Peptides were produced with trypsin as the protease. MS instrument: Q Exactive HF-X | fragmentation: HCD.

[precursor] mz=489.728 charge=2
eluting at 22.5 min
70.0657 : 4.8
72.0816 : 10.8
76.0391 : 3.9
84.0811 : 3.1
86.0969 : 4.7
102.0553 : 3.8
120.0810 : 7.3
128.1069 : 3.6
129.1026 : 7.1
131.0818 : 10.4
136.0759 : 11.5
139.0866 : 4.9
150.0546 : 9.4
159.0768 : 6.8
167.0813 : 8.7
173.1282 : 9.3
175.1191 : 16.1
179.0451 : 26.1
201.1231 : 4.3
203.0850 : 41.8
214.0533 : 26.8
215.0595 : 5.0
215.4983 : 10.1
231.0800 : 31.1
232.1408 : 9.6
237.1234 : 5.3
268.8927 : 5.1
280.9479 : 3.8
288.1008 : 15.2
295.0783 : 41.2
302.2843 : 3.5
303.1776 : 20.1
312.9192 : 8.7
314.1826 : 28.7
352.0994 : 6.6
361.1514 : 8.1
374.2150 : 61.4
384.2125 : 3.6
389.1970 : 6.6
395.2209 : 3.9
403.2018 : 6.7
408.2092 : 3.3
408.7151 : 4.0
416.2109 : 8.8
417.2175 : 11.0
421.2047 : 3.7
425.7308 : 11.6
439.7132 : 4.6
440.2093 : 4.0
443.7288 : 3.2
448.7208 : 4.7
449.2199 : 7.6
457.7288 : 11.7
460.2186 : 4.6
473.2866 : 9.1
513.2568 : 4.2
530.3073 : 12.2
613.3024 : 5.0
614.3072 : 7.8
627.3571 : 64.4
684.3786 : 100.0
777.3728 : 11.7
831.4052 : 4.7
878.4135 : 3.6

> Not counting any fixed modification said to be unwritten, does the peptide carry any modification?
Yes. Mods: oxidation on M1 and oxidation on M2.

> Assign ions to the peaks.
684.3786 y8, 627.3571 y7, 374.2150 y4, 295.0783 b2, 231.0800 b2-CH4SO, 314.1826 y7++, 303.1776 y3, 175.1191 y1, 288.1008 b3-CH4SO, 530.3073 y6, 457.7288 p-CH4SO++, 72.0816 Imm-V, 232.1408 y2, 473.2866 y5, 416.2109 y9++, 352.0994 b3, 70.0657 Imm-P, 384.2125 y9-CH4SO++

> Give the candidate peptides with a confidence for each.
M(+15.99)M(+15.99)GPGVAAGR (0.99)

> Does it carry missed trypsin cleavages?
No missed sites.

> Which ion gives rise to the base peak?
m/z 684.3786 corresponds to y8, i.e. the last 8 residues (GPGVAAGR), charge 1+.